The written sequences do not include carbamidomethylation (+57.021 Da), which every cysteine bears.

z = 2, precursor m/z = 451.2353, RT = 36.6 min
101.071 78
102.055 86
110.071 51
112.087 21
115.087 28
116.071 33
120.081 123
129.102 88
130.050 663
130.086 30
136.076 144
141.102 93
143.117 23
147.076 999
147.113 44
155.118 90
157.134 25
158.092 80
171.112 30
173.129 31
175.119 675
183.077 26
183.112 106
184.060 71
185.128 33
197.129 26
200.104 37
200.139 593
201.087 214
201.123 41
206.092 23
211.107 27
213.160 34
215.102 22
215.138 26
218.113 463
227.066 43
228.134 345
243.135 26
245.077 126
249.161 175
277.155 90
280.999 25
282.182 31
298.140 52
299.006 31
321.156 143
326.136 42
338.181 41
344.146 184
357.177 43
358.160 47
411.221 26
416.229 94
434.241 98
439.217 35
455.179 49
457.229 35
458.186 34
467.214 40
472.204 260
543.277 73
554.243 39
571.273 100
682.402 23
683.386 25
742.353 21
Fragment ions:
- y1 +Q, 147.076
- y2 +A, 218.113
- b2 +NI, 228.134
- b3 +E, 357.177
- b4 +D, 472.204
- b5 +V, 571.273
- y1-NH3, 130.050
- y2-H2O, 200.104
- y2-NH3, 201.087
- b2-NH3, 211.107
- b4-NH3, 455.179
- b5-NH3, 554.243
- a2, 200.139
- a5, 543.277
- int IA-CO, 157.134
- int IA, 185.128
- int VI, 213.160
- int DV, 215.102
- int IE-CO, 215.138
- int ED-H2O, 227.066
- int IE, 243.135
- int ED, 245.077
- int EDV-H2O, 326.136
- int EDV, 344.146
- int IED, 358.160
- int IEDV, 457.229
- immonium Q, 101.071
- immonium E, 102.055
First choice: NIEDVIAQ
Est. probability: 99%
Elemental formula: C38H64N10O15
Explained intensity: 62%
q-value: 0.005
Source protein: Large ribosomal subunit protein P2 (RPLP2, P05387)
Precursor neutral mass: 900.456 Da
Specificity: one end was not made by the enzyme
Residues whose order the peaks leave open: N1-I2

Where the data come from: Sampled organism(s): Homo sapiens. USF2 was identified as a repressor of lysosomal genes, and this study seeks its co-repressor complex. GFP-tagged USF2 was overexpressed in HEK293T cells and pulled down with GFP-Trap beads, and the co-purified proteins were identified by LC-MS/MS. Sample details: strain: HEK293T; material: cells; genotype: overexpression of GFP-USF2; treatment: GFP-Trap pull-down (bait GFP-USF2); extract: GFP-Trap eluate. Digest: trypsin. Fragmentation: HCD; instrument: Orbitrap Exploris 240.